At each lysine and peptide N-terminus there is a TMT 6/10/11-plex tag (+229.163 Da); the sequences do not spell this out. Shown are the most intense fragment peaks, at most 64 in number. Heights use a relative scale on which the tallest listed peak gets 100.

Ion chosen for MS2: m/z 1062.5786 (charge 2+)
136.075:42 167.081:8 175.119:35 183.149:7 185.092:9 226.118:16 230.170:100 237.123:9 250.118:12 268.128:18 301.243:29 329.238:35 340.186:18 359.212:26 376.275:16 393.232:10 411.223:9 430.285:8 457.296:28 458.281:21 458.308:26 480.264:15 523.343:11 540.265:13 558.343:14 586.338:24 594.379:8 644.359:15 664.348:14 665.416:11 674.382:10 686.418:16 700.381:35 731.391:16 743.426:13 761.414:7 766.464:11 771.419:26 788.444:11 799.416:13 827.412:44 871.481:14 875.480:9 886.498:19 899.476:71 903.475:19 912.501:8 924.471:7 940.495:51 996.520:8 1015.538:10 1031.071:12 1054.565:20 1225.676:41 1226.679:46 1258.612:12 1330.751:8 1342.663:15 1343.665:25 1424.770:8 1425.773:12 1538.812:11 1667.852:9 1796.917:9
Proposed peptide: VQENAQPIEAEVEALVR
Posterior probability: 0.99
Chemical formula: C89[13C]4H155N24[15N]O31; Monoisotopic mass: 2123.1425 Da; Mass error: +0.1 ppm; Share of listed intensity explained: 53%; Backbone bonds with an ion: 12 of 16; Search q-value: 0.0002; Observed mass: 2123.143 Da
Interpreted peaks:
175.12: y1
230.17: intact tag
301.24: a1
329.24: b1
340.19: int. PIE
411.22: int. PIEA
457.30: b2
458.31: y4
540.27: int. PIEAE
558.34: a3
586.34: b3
686.42: y6
700.38: b4
743.43: a5
771.42: b5
871.48: a6
886.50: y8
899.48: b6
996.52: b7
1015.54: y9
1225.68: y11
1226.68: y11 isotope
1424.77: y13
1425.77: y13 isotope
1538.81: y14
1667.85: y15
Probably co-isolated: EVWSPDM[Oxidation]GLVTAAFK [z=2] - y1 376.28, b2 458.28, y2 523.34, y3 594.38, b3 644.36, y4 665.42, b4 731.39, y5 766.46

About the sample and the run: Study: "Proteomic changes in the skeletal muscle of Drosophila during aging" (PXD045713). The origin of the sample is Drosophila melanogaster. Recorded for this sample: run type: fraction series; strain: w1118; material: thorax (skeletal muscle), male; mixed conditions: age 1 week and 8 weeks; fraction: 2. Protease for the digest: trypsin. How were the spectra acquired? On Orbitrap Fusion, using HCD.